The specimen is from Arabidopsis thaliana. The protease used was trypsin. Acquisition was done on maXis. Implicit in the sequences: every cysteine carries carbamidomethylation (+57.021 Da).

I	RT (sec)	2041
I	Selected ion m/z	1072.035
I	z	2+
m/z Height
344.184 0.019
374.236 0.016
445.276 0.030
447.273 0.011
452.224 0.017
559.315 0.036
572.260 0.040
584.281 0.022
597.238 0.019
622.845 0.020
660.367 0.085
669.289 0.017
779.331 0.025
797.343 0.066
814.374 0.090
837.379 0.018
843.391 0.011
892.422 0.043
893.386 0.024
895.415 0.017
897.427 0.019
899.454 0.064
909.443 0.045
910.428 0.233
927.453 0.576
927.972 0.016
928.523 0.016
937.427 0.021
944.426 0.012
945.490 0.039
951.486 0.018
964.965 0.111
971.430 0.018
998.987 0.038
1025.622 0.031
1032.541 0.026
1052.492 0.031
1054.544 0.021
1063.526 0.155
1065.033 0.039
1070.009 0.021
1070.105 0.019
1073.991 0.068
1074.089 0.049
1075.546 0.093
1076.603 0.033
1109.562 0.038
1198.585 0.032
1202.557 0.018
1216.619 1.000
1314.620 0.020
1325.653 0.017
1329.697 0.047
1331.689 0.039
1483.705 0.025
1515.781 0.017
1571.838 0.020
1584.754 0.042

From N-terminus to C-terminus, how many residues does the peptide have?
The peptide has 21 residues.

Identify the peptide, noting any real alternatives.
TIENNGGQIPSSDAVTNAQVK [0.99]

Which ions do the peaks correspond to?
y3	374.24
y4	445.28
y5	559.32
y6	660.37
y9	945.49
y10	1032.54
y12	1216.62
y13	1329.70
y19^2+	964.97
b3	344.18
b5	572.26
b8	814.37
b9	927.45
b12	1198.59
b15	1483.71
b16	1584.75
b7-NH3	669.29
b8-NH3	797.34
b9-H2O	909.44
b9-NH3	910.43
a9	899.45
p-NH3^2+	1063.53

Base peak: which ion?
The peak at m/z 1216.619 comes from y12, that is, the last 12 residues (PSSDAVTNAQVK), charge 1+.